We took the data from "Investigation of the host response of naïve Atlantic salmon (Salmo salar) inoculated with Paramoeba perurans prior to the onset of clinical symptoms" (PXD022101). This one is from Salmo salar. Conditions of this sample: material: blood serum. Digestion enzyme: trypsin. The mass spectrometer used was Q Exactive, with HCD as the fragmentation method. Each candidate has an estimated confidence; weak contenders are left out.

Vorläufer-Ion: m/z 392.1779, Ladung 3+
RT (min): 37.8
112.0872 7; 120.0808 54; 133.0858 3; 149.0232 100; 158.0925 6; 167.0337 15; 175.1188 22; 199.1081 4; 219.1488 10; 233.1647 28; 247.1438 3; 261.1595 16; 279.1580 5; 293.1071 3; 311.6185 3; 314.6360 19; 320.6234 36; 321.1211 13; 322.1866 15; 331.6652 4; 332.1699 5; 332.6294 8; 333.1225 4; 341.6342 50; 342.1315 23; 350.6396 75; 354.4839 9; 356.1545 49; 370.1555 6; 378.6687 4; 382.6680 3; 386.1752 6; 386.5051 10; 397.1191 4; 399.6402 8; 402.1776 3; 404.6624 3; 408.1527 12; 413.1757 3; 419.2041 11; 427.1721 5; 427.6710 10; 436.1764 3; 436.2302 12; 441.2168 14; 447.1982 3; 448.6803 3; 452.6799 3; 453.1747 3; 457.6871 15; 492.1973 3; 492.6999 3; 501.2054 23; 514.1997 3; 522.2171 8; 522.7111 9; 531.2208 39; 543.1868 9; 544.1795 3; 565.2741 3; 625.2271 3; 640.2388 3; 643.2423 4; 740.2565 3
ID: LFVDPENFR + a calcium ion in place of two protons (+37.947 Da) (site open), 0.90
Peak annotations: y1 175.1188, y2 322.1866, y3 436.2302, y4 565.2741, y5²⁺ 331.6652, y6²⁺ 408.1527, y7²⁺ 457.6871, y8²⁺ 531.2208, y8³⁺ 354.4839, b2 261.1595, y1-NH3 158.0925, y3-NH3 419.2041, y6-NH3²⁺ 399.6402, y7-H2O²⁺ 448.6803, y8-H2O²⁺ 522.2171, y8-NH3²⁺ 522.7111, a2 233.1647, precursor-H2O³⁺ 386.1752, precursor-NH3³⁺ 386.5051, Imm-R-NH3 112.0872, Imm-F 120.0808